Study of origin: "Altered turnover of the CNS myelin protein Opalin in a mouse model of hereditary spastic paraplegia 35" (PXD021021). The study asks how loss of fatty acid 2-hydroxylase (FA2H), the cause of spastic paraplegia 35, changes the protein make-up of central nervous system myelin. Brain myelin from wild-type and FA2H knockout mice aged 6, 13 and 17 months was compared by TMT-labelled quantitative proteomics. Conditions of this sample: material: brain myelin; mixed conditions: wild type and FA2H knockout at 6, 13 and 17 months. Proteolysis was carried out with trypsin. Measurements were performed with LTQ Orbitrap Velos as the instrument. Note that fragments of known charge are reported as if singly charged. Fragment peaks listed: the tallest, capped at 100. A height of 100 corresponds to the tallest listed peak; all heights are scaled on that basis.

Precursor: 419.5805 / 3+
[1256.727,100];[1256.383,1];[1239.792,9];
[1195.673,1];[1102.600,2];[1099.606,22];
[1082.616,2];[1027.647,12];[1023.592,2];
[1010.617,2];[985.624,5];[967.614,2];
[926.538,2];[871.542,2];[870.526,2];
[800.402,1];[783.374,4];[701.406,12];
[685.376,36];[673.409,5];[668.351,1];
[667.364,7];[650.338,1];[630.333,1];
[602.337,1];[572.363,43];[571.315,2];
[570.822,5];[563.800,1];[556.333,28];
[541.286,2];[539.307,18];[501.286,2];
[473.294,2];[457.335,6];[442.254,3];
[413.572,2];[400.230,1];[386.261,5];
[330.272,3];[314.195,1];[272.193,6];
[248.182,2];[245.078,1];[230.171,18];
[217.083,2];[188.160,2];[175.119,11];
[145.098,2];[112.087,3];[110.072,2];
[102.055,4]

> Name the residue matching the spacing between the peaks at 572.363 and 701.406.
Subtraction gives 129.043, which matches the residue mass of glutamate (E) (129.043).

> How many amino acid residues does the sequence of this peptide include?
It has 8 residues.

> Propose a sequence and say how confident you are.
1. VK(+229.16)DEPQRR, probability 0.98

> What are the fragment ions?
m/z 1256.727: precursor
m/z 572.363: b3
m/z 685.376: y5
m/z 556.333: y4
m/z 230.171: whole tag
m/z 539.307: y4-NH3
m/z 701.406: b4
m/z 175.119: y1
m/z 667.364: y5-H2O
m/z 457.335: b2
m/z 570.822: y7-NH3^2+
m/z 673.409: a4
m/z 102.055: immonium E
m/z 783.374: y6-NH3
m/z 112.087: immonium R-NH3
m/z 442.254: y3-NH3
m/z 473.294: internal-K(+229.16)D
m/z 1082.616: b7
m/z 217.083: internal-DE-CO
m/z 602.337: internal-K(+229.16)DE
m/z 314.195: y2-NH3
m/z 800.402: y6
m/z 245.078: internal-DE
m/z 668.351: y5-NH3

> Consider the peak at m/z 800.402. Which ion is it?
The peak at m/z 800.402 comes from y6, that is, the last 6 residues (DEPQRR), charge 1+.

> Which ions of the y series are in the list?
y1, y4, y5 and y6.

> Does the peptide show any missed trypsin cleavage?
Missed cleavages: 2; C-terminal to K2 and R7.